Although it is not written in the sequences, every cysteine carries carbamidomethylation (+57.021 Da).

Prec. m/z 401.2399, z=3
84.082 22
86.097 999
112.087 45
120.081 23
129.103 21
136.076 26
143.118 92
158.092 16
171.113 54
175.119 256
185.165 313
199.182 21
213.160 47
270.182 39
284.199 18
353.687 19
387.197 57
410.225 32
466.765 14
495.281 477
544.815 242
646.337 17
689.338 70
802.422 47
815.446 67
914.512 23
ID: IVGLLYRPDR
Estimated confidence: 99%
Modified residues: none; Calculated monoisotopic mass: 1200.6979 Da; Precursor error: -0.0 ppm; Bonds covered: 7 of 9; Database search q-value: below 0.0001; Source protein: L,D-TPase catalytic domain-containing protein (Pden_2376, A1B4M2); Taxon: Paracoccus denitrificans; Precursor neutral mass: 1200.698 Da; Order not shown by the fragments: Y6-R7, P8-D9
Annotation:
86.097 imm. L/I
112.087 imm. R-NH3
136.076 imm. Y
143.118 internal GL-CO
158.092 y1-NH3
171.113 internal GL
175.119 y1
185.165 a2
213.160 b2
270.182 b3
284.199 internal GLL
353.687 y5(2+)
387.197 y3
410.225 y6(2+)
466.765 y7(2+)
495.281 y8(2+)
544.815 y9(2+)
689.338 y5-NH3
802.422 y6-NH3
914.512 y7-H2O

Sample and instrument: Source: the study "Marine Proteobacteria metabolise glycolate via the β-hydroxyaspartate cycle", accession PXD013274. Organism: Paracoccus denitrificans PD1222. Sample conditions: strain: PD1222; material: cells; time: mid-exponential phase; extract: SDS lysate, tryptic peptides (SP3). Peptides were generated by digestion with trypsin. MS instrument: Q Exactive.